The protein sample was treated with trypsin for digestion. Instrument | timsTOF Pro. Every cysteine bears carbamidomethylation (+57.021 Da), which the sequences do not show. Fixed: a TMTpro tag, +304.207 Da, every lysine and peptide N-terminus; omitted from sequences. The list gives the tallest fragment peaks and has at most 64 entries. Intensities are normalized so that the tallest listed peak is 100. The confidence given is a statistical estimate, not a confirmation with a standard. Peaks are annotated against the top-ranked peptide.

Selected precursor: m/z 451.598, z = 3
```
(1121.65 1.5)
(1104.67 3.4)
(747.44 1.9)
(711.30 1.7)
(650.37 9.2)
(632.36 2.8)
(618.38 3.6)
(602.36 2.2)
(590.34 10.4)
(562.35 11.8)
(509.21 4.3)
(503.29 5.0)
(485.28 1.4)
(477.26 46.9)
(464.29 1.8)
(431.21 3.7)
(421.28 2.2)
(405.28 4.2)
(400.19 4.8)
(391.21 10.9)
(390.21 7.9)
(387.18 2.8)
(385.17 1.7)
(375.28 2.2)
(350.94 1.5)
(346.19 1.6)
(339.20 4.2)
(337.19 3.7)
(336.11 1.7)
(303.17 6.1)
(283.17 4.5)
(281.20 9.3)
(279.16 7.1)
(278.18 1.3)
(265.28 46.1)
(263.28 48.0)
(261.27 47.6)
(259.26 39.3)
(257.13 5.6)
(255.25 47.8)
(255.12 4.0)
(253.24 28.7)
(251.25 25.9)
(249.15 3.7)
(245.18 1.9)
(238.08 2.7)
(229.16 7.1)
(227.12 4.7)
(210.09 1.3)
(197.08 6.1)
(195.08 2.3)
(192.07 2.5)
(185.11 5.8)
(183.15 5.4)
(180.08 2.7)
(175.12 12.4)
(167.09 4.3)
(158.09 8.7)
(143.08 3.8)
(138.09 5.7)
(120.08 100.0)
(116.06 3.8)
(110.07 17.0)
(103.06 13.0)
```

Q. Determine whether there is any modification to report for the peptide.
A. None.

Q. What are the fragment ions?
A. immonium F (120.08) | y1-NH3 (158.09) | y3 (390.21) | b2 (477.26) | y4-H2O (485.28) | y4 (503.29) | a3 (562.35) | b3 (590.34) | y5-H2O (632.36) | y5 (650.37)

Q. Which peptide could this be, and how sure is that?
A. GDLLFLTNR
How sure: 98%

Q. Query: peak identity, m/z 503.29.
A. Peak at m/z 503.29, assigned y4: the last 4 residues (LTNR), charge 1+.

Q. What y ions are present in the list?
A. y3, y4 and y5.

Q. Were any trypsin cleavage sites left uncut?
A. Missed cleavages: none.